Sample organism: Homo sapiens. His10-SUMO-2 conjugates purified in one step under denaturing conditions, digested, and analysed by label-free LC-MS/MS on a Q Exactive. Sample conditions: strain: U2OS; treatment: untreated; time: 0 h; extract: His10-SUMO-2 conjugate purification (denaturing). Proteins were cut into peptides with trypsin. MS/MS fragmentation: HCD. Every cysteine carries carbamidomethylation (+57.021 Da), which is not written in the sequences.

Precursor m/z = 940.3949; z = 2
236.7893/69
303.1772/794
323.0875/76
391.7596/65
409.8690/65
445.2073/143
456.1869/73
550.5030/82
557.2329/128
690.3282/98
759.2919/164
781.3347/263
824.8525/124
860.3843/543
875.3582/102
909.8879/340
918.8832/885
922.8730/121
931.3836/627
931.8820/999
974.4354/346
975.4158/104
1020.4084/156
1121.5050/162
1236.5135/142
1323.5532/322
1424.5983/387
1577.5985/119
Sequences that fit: {"[Carbamyl]-STSHTSDFNPNSGSDQR": "99%"}
Modified residues: carbamylation on the N-terminus
Calculated monoisotopic mass: 1878.7729 Da
Mass error: +1.3 ppm
Matched intensity: 73%
Bond coverage: 10 of 16
Protein match: Ataxin-2 (ATXN2, Q99700)
Protein's organism: Homo sapiens
Residues the ladder does not order: P10-D15, Q16-R17
Interpreted peaks:
y2+ 303.18
b4+ 456.19
b5+ 557.23
b7+ 759.29
y14++ 781.33
y15++ 824.85
y8+ 860.38
y16++ 875.36
prec-H2O++ 931.38
prec-NH3++ 931.88
y9+ 974.44
b9+ 1020.41
y10+ 1121.51
y11+ 1236.51
y12+ 1323.55
y13+ 1424.60
b15+ 1577.60